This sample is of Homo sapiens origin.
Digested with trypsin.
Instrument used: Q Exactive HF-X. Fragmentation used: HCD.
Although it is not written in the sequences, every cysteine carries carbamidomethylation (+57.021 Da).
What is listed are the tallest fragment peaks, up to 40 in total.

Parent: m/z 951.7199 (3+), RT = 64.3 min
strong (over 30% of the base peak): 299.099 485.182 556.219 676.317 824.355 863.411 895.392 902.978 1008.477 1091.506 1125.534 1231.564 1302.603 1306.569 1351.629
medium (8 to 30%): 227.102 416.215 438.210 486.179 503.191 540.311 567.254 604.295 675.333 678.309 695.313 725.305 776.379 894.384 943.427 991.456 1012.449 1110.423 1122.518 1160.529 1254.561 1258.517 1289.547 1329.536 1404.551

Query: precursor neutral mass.
Subtract 1.00728 from the m/z and multiply the result by 3: 2852.138 Da.

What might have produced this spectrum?
NSVHEQEAINS(+79.97)DPELS(+79.97)NCENFQK(+4.03) (prob. 99%)

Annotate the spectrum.
y4	540.311
y7	943.427
y8	1110.423
y11++	725.305
b4	438.210
b5	567.254
b6	695.313
b7	824.355
b8	895.392
b9	1008.477
b10	1122.518
b12	1404.551
y8-H3PO4	1012.449
y9-H3PO4	1125.534
y11-H3PO4	1351.629
y11-H3PO4++	676.317
b9-NH3	991.456
b12-H3PO4	1306.569
int PE	227.102

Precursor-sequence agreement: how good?
The mass error is +2.8 ppm, as the calculated m/z is 951.7173.

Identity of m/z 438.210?
You are looking at b4 at m/z 438.210, which corresponds to the first 4 residues (NSVH), charge 1+.

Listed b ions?
b4, b5, b6, b7, b8, b9, b10 and b12.

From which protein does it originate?
Spindle and kinetochore-associated protein 3 (SKA3, Q8IX90), residues 109 to 131.